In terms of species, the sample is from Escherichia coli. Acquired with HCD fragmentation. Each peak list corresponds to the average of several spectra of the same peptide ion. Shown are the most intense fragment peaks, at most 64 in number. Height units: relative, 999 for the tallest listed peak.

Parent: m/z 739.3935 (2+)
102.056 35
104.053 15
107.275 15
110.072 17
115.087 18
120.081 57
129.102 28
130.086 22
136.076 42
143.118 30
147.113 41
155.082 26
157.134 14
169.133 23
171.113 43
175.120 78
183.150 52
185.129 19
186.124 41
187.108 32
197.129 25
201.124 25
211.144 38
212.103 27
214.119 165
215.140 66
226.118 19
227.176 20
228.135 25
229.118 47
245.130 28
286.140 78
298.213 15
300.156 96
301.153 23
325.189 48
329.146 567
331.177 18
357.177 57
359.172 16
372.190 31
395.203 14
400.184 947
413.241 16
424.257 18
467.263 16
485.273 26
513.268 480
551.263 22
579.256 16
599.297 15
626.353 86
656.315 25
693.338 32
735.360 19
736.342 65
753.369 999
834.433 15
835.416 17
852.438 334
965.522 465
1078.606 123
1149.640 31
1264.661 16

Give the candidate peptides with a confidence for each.
(carb)-GLDAILVPGGFGYR - 99%

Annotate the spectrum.
  120.081 imm(F)
  136.076 imm(Y)
  155.082 int(PG)
  157.134 int(AI-CO)
  169.133 int(VP-CO)
  175.120 y1
  185.129 int(AI)
  186.124 a2
  197.129 int(VP)
  201.124 int(LD-CO)
  212.103 int(PGG)
  214.119 b2
  227.176 int(IL)
  229.118 int(LD)
  298.213 int(AIL)
  300.156 int(LDA)
  301.153 a3
  329.146 b3
  359.172 int(PGGF)
  372.190 a4
  395.203 y3
  400.184 b4
  413.241 int(LDAI)
  485.273 a5
  513.268 b5
  579.256 int(PGGFGY)
  599.297 y5
  626.353 b6
  656.315 y6
  736.342 y7-NH3
  753.369 y7
  835.416 y8-NH3
  852.438 y8
  965.522 y9
  1078.606 y10
  1149.640 y11
  1264.661 y12

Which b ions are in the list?
b2, b3, b4, b5 and b6.

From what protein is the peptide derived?
CTP synthase (pyrG, P0A7E5), residues 343 to 356.

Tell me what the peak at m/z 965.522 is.
mz=965.522; ion=y9; description=the last 9 residues (LVPGGFGYR), charge 1+